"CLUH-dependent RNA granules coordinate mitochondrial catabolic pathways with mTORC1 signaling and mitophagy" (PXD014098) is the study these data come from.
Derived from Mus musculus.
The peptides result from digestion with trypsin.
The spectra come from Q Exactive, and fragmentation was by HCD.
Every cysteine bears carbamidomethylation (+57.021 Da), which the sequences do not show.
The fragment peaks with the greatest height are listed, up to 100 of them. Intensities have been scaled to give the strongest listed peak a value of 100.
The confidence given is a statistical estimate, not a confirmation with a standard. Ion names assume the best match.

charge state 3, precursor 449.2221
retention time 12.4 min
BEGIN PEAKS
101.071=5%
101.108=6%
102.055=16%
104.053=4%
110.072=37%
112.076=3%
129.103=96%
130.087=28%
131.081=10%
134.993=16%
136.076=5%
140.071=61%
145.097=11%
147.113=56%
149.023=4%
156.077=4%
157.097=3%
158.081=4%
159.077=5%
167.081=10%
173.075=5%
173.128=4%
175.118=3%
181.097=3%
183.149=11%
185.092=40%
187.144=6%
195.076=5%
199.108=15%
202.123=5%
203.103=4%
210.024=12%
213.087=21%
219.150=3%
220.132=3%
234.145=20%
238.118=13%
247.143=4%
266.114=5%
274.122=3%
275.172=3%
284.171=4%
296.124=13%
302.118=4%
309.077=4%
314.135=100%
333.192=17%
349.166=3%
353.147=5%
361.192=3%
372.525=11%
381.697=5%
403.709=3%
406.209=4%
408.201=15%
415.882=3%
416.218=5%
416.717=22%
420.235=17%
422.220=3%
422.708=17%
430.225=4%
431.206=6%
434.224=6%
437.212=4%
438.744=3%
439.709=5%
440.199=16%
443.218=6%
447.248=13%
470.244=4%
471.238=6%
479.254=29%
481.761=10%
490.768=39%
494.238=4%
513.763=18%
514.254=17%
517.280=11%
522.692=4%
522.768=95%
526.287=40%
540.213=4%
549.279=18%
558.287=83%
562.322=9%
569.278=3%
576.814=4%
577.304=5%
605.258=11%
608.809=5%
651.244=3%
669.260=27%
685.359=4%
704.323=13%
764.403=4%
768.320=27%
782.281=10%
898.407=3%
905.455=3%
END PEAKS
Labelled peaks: 101.071 immonium Q, 101.108 immonium K, 102.055 a1, 104.053 immonium M, 110.072 immonium H, 129.103 y1-H2O, 130.087 y1-NH3, 147.113 y1, 203.103 a2, 213.087 b2-H2O, 284.171 y2, 372.525 y9^3+, 406.209 y10^3+, 422.708 y6^2+, 431.206 y3, 443.218 prec-H2O^3+, 447.248 y7-CH4SO^2+, 470.244 y7-H2O^2+, 479.254 y7^2+, 490.768 y8-CH4SO^2+, 513.763 y8-H2O^2+, 514.254 y8-NH3^2+, 522.768 y8^2+, 526.287 y9-CH4SO^2+, 549.279 y9-H2O^2+, 558.287 y9^2+, 576.814 y10-CH4SO^2+, 608.809 y10^2+
Candidates: {"ETASLRQEM(+15.99)HK": "firm"}
Modified residues: oxidation on M9
Elemental formula: C54H92N18O20S
Calculated monoisotopic mass: 1344.6456 Da
Mass error: -0.8 ppm
Intensity explained: 49%
Backbone bonds with an ion: 8 of 10
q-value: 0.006
Protein match: Apolipoprotein A-I (APOA1, P15497)
Measured neutral mass: 1344.644 Da
Order not shown by the fragments: R6-E8